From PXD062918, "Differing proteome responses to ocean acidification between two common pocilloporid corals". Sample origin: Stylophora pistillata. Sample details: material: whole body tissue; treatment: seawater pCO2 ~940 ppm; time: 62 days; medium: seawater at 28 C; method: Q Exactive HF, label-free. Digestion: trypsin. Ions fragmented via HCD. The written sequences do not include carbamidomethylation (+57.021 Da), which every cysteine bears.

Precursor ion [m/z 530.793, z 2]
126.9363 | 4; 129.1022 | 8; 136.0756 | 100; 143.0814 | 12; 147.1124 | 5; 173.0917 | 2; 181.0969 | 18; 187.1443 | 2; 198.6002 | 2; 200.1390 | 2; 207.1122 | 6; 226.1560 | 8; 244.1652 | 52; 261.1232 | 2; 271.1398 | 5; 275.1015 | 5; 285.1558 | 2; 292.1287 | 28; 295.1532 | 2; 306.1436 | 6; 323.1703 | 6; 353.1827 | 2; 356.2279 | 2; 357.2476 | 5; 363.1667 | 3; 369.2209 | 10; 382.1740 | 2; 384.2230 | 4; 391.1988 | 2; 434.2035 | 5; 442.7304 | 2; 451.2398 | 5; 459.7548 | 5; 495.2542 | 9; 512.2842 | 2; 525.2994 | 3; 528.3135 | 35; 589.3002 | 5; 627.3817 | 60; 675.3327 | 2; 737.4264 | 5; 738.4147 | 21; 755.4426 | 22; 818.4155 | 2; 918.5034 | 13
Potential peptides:
* AAYQVGNLPK - secure, 99%
Chemical formula: C48H77N13O14 | Precursor neutral mass: 1059.571 Da | Order not shown by the fragments: G6-N7
Fragment annotation:
y1-H2O: 129.1022
imm(Y): 136.0756
b2: 143.0814
y1: 147.1124
y2-H2O: 226.1560
y2: 244.1652
int VGN: 271.1398
int QVG: 285.1558
int YQ: 292.1287
b3: 306.1436
y3: 357.2476
int AYQ: 363.1667
int VGNL: 384.2230
int YQV: 391.1988
b4: 434.2035
y8-NH3 2+: 451.2398
y8 2+: 459.7548
y5: 528.3135
y6: 627.3817
y7-NH3: 738.4147
y7: 755.4426
y8: 918.5034